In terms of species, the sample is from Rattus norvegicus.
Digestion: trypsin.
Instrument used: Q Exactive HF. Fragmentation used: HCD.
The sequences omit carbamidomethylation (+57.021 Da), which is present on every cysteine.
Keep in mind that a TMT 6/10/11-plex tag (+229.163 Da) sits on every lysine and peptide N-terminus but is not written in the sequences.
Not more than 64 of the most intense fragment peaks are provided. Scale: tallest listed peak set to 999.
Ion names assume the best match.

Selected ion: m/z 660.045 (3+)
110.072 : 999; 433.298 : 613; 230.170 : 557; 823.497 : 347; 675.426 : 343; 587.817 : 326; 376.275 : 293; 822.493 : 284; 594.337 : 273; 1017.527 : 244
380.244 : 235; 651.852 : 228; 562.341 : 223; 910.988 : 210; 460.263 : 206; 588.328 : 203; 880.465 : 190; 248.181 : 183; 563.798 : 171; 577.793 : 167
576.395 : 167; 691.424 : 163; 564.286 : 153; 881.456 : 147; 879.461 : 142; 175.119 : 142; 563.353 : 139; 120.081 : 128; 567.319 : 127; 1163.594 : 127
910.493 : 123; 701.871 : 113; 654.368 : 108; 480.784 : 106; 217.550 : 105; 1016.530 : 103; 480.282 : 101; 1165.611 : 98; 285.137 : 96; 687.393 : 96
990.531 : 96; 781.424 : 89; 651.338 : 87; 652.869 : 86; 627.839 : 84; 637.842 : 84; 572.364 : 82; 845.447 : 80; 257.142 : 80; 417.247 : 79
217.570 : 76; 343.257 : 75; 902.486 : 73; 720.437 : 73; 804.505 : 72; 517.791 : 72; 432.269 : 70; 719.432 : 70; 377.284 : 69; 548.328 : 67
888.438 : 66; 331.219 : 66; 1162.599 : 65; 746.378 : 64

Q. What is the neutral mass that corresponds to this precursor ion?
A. 1977.113 Da, where the mass equals 3 times (m/z − 1.00728).

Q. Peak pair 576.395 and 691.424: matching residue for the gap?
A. Observed difference: 115.029. Matching residue: aspartate (D). Residue mass: 115.027.

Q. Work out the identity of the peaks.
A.
- 376.275: y1
- 576.395: y3
- 691.424: y4
- 804.505: y5
- 460.263: y6(2+)
- 380.244: b3(2+)
- 587.817: b6(2+)
- 701.871: b8(2+)
- 902.486: y6-NH3
- 1016.530: y7-NH3
- 654.368: precursor-NH3(3+)
- 230.170: intact tag

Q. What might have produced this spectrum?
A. KGDWNDIDSIK
ID confidence: near certain, 99%
Probably mixed in: ITQFCHHFLEGK (3+, m/z 659.03): y2 433.298, y3 562.341, b3 572.364, y4 675.426, b4 719.432, y5 822.493, b5 879.461